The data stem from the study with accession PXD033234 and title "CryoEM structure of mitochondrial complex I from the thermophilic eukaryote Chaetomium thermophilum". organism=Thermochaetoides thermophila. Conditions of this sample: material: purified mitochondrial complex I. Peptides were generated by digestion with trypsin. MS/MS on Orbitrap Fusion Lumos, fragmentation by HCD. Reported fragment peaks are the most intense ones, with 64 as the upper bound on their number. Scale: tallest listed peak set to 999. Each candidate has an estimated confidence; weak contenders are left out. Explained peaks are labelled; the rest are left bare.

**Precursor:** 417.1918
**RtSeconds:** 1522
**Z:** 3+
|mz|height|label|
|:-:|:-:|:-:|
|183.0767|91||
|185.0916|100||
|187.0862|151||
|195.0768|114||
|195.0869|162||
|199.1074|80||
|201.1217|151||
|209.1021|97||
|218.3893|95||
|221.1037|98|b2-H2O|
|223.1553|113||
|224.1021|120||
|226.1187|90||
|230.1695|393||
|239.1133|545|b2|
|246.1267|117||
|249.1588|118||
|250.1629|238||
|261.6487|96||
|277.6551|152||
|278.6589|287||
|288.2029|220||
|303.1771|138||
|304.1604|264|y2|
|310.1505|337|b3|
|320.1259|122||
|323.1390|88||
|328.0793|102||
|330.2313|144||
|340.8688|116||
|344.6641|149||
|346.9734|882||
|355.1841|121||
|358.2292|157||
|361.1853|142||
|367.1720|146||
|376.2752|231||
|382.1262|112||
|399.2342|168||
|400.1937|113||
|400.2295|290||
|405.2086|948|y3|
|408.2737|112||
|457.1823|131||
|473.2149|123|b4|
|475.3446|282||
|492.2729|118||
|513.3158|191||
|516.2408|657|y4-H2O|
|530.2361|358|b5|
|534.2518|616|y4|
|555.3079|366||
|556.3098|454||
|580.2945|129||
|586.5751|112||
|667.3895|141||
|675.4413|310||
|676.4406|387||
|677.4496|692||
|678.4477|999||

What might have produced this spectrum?
1. THAYGWETER: 0.99

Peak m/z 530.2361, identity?
Peak at m/z 530.2361, assigned b5: the first 5 residues (THAYG), charge 1+.

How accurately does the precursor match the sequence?
By calculation the m/z is 417.1914, which means an error of +1.0 ppm.